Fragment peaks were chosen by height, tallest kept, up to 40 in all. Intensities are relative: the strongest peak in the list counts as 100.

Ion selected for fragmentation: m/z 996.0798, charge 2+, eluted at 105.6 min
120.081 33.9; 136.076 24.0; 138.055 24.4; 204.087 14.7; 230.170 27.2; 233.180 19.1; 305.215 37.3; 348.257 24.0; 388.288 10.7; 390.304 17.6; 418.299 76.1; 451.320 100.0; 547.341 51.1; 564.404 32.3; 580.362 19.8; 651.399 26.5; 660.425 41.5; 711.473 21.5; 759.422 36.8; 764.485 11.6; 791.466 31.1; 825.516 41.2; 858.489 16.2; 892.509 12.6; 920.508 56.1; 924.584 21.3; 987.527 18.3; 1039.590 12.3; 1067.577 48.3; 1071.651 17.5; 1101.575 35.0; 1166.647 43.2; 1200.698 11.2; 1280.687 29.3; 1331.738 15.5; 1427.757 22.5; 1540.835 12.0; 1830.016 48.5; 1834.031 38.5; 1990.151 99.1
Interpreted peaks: 120.081 (Imm-F), 305.215 (whole tag), 390.304 (a1+), 418.299 (b1+), 451.320 (y1+), 547.341 (b2+), 564.404 (y2+), 660.425 (b3+), 711.473 (y3+), 791.466 (b4+), 825.516 (y4+), 892.509 (a5+), 920.508 (b5+), 924.584 (y5+), 1067.577 (b6+), 1071.651 (y6+), 1166.647 (b7+), 1200.698 (y7+), 1280.687 (b8+), 1331.738 (y8+), 1427.757 (b9+), 1540.835 (b10+)
Hits:
  [TMTpro]-LEIMEFVNFLK[TMTpro], probability 99%
Modified residues: a TMTpro tag on the N-terminus and a TMTpro tag on K11
Chemical formula: C82[13C]14H153N15[15N]4O23S
Monoisotopic mass: 1990.1459 Da
Precursor mass error: -0.4 ppm
Share of listed intensity explained: 60%
Backbone bonds with an ion: 10 of 10
Observed mass: 1990.145 Da
Order not shown by the fragments: none

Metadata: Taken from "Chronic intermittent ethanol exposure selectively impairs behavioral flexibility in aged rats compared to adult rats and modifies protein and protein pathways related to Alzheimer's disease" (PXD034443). The sample comes from Rattus norvegicus. Experimental condition: material: hippocampus; time: aged (70 weeks old at start); tmt mix: ethanol gavage and water gavage rats; fraction: 21. Digestion of the proteins employed trypsin. Instrument = Q Exactive HF.